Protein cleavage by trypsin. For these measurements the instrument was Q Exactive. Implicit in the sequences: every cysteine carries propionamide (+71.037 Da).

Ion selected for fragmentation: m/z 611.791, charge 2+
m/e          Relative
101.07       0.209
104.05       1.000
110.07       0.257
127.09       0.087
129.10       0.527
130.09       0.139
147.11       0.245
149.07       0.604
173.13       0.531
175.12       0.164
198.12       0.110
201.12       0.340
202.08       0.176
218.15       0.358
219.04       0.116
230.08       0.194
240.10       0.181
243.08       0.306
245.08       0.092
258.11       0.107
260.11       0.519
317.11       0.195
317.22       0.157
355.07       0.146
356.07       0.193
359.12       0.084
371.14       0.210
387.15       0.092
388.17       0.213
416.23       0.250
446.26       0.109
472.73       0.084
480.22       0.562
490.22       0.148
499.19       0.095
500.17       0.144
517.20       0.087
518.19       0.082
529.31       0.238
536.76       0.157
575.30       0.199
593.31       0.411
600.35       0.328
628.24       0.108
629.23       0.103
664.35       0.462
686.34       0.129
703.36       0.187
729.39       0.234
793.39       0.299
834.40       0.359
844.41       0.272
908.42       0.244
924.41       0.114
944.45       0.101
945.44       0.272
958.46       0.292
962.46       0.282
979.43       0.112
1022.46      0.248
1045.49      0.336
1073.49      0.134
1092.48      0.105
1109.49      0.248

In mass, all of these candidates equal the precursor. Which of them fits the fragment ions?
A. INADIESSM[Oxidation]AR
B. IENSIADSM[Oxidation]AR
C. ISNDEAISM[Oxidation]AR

Best fit: C
The b and y ion matches total 4 for A, 3 for B and 9 for C.

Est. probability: 0.99
Identified fragments:
| m/z | ion |
|---|---|
| 104.05 | imm. M |
| 173.13 | a2 |
| 175.12 | y1 |
| 201.12 | b2 |
| 317.11 | int SND |
| 359.12 | int NDE |
| 416.23 | y4-CH4SO |
| 480.22 | y4 |
| 529.31 | y5-CH4SO |
| 575.30 | y5-H2O |
| 593.31 | y5 |
| 600.35 | y6-CH4SO |
| 664.35 | y6 |
| 729.39 | y7-CH4SO |
| 793.39 | y7 |
| 844.41 | y8-CH4SO |
| 908.42 | y8 |
| 958.46 | y9-CH4SO |
| 1022.46 | y9 |
| 1045.49 | y10-CH4SO |
| 1109.49 | y10 |
Apparently also in the isolation window: MQQMQEEVAK (2+, m/z 611.28): y1 147.11, y2 218.15, b2 260.11, y3 317.22, b3 388.17, y4 446.26, y6 703.36, y7 834.40, y8 962.46